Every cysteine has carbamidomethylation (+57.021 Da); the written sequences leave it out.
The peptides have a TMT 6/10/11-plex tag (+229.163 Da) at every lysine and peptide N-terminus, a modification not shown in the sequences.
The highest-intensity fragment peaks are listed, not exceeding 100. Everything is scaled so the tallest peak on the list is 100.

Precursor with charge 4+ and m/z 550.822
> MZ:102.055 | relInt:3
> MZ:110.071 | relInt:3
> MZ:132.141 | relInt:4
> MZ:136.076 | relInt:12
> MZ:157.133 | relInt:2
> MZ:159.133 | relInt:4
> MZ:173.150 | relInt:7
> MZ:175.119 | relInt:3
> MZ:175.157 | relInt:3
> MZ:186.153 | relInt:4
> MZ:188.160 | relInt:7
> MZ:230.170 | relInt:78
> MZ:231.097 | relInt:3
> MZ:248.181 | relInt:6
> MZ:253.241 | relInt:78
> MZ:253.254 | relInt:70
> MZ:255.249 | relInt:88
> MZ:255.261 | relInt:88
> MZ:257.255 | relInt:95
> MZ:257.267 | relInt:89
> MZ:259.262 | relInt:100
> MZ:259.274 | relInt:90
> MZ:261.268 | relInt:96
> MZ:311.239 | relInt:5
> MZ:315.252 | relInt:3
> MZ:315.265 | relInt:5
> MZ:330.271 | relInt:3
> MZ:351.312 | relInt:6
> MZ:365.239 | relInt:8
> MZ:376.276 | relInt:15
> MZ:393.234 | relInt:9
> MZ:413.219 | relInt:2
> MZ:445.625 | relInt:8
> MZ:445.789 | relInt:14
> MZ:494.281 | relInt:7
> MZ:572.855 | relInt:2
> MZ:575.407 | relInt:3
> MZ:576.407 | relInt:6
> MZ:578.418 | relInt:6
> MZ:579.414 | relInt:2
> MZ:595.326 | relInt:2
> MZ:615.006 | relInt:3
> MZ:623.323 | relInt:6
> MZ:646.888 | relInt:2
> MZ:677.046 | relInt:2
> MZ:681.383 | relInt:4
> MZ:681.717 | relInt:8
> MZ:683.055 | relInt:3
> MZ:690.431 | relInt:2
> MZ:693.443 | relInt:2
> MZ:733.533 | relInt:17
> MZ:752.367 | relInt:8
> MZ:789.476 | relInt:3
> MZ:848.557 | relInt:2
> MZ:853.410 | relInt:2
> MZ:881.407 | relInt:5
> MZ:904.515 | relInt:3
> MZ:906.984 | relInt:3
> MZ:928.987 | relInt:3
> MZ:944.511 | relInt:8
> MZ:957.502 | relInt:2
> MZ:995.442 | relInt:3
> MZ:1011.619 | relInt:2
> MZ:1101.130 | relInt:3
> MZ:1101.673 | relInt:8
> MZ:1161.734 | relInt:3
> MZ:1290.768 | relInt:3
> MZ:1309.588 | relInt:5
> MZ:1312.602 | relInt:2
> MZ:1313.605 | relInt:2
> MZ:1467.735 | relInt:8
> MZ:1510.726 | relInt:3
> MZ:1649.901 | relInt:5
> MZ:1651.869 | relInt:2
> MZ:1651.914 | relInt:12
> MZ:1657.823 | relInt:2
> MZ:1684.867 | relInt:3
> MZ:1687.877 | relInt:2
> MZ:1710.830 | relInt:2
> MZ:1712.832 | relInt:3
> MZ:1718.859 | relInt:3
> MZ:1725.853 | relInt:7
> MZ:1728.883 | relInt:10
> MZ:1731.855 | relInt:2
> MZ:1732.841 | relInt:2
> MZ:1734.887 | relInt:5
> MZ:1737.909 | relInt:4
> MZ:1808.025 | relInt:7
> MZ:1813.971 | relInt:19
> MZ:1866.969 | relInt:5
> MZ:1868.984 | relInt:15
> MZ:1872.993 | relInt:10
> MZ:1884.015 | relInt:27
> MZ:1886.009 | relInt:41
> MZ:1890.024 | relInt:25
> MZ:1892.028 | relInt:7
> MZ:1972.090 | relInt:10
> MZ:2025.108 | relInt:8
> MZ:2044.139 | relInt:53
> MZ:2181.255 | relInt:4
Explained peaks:
376.28 → y1 +K
733.53 → y2 +K
848.56 → y3 +D
789.48 → y7^2
1808.03 → y9 +TE
904.52 → y9^2
393.23 → b1 +Y
494.28 → b2 +T
623.32 → b3 +E
752.37 → b4 +E
881.41 → b5 +E
995.44 → b6 +N
1467.74 → b8 +KD
365.24 → a1
595.33 → a3
853.41 → a5
102.06 → imm. E
136.08 → imm. Y
230.17 → tag ion
Ranked matches:
1. YTEEENKDKK | 90%
Theoretical neutral mass: 2199.2558 Da; Explained intensity: 14%; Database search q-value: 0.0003; Residues the ladder does not order: none

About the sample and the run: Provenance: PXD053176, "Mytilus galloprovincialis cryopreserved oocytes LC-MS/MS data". The sample material stems from Mytilus galloprovincialis. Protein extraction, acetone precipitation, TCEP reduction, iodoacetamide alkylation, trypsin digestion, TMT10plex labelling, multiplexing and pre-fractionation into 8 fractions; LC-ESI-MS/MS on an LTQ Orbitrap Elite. Conditions of this sample: material: oocytes; multiplexed conditions: seawater control, DMSO 1.5 M, ethylene glycol 1.5 M, each cryoprotectant with flash freezing or monitored slow freezing; fraction: 4. The digesting enzyme was trypsin. Which instrument? LTQ Orbitrap Elite.